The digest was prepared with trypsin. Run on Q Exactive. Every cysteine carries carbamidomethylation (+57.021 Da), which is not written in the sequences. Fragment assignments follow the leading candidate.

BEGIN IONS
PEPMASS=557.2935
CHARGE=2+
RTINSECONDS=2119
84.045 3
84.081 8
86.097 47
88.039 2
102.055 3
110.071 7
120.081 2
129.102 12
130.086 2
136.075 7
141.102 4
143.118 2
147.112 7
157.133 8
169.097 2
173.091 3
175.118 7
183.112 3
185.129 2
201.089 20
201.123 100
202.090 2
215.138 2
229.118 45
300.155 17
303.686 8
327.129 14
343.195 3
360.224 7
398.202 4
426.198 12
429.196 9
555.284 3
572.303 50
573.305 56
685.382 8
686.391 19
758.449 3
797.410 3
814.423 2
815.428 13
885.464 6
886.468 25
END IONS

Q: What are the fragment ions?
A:
* 84.045 = immonium E-18
* 84.081 = immonium K-17
* 86.097 = immonium L/I
* 88.039 = a1
* 102.055 = immonium E
* 129.102 = y1-18
* 130.086 = y1-17
* 147.112 = y1
* 157.133 = int. LA-28
* 185.129 = int. LA
* 201.123 = a2
* 229.118 = b2
* 300.155 = b3
* 327.129 = int. PDN
* 343.195 = y6(2+)
* 360.224 = y3
* 426.198 = int. PDNV
* 429.196 = b4
* 572.303 = y5
* 685.382 = y6
* 797.410 = y7-17
* 814.423 = y7
* 885.464 = y8

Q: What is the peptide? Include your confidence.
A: DLAEIPDNVK 0.99